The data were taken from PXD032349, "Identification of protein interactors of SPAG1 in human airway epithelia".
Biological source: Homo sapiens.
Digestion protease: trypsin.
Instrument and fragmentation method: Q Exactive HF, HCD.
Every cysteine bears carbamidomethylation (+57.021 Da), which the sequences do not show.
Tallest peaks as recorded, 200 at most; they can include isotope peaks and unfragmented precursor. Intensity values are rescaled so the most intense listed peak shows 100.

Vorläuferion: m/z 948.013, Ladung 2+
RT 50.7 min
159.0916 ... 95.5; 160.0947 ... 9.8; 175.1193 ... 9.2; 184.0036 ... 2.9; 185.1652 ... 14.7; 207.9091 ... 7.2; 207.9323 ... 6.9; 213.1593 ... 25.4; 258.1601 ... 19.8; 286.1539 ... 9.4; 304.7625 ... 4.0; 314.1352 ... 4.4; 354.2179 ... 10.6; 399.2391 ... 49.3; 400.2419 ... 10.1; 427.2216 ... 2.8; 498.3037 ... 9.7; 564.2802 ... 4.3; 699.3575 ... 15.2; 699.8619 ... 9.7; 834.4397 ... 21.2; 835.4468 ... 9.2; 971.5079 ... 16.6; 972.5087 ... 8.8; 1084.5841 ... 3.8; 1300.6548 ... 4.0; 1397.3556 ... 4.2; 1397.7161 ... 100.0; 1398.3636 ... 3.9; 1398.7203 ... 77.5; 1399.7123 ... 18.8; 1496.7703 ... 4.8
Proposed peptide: LVWVPSELHGFEAAALR
Confidence: almost certain, 99%
Calculated monoisotopic mass: 1894.0101 Da
Cleavages seen: 8 of 16
Protein: Myosin-14 (MYH14, Q7Z406)
Stretches of unproven order: L1-V2, S6-E7, G10-L16
Explained peaks:
159.0916 → immonium W
160.0947 → immonium W iso1
175.1193 → y1
185.1652 → a2
213.1593 → b2
258.1601 → int. VW-CO
286.1539 → int. VW
314.1352 → int. PSE
399.2391 → b3
400.2419 → b3 iso1
498.3037 → b4
699.3575 → y13(2+)
699.8619 → y13(2+) iso1
834.4397 → y8
835.4468 → y8 iso1
971.5079 → y9
972.5087 → y9 iso1
1084.5841 → y10
1300.6548 → y12
1397.7161 → y13
1398.7203 → y13 iso1
1399.7123 → y13 iso2
1496.7703 → y14